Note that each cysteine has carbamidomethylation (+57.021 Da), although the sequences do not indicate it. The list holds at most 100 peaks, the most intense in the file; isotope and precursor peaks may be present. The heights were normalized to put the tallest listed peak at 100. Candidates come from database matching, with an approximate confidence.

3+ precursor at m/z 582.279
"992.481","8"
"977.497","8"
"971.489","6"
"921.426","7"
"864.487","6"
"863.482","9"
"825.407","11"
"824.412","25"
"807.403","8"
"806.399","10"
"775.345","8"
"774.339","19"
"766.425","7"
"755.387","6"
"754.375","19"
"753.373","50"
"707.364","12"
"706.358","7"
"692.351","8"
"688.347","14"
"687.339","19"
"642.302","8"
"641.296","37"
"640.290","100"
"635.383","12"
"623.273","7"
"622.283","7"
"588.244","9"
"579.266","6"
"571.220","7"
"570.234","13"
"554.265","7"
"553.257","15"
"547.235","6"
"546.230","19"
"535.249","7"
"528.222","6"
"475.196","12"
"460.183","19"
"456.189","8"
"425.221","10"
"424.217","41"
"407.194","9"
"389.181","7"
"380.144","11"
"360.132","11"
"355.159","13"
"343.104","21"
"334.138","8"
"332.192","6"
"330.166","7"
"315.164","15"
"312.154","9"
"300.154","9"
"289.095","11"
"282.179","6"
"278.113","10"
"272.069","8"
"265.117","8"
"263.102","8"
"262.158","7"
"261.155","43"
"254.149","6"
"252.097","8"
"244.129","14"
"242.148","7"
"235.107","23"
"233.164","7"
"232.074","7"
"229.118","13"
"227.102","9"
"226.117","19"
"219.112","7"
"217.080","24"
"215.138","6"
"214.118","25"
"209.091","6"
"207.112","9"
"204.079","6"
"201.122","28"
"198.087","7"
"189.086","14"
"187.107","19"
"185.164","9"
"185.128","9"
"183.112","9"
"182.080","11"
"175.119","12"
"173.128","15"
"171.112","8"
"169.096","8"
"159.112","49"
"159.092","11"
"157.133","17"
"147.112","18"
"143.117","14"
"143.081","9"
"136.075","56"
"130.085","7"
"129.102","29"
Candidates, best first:
1. SVQCALDFAISEYNK (99%)
Elemental formula: C76H117N19O26S
Calculated mass: 1743.8138 Da
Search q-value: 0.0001
Protein: Cystatin-D (CST5, P28325)
Order taken from the database: S1-V2, L6-D7
Labelled peaks:
129.10,y1-H2O
130.09,y1-NH3
136.08,Imm-Y
147.11,y1
157.13,int AL-CO
159.11,a2
169.10,b2-H2O
173.13,int IS-CO
183.11,int IS-H2O
185.13,int AL
187.11,b2
189.09,int SE-CO
201.12,int IS
204.08,int CA-CO
217.08,int SE
219.11,int FA
229.12,int LD
232.07,int CA
235.11,int DF-CO
244.13,y2-NH3
261.16,y2
262.16,y2 isotope
263.10,int DF
278.11,int YN
289.10,int QC
300.15,int ALD
312.15,int ISE-H2O
315.16,b3
330.17,int ISE
334.14,int DFA
360.13,int QCA
380.14,int SEY
407.19,y3-NH3
424.22,y3
425.22,y3 isotope
460.18,int CALD
475.20,b4
528.22,b5-H2O
535.25,y4-H2O
546.23,b5
547.24,b5 isotope
553.26,y4
554.27,y4 isotope
622.28,y5-H2O
640.29,y5
641.30,y5 isotope
642.30,y5 2nd isotope
753.37,y6
754.38,y6 isotope
774.34,b7
775.35,b7 isotope
806.40,y7-H2O
807.40,y7-H2O isotope
824.41,y7
971.49,y8

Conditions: Sample source (organism): Homo sapiens. Digest: trypsin. Fragment spectra were generated by HCD and measured on Q Exactive.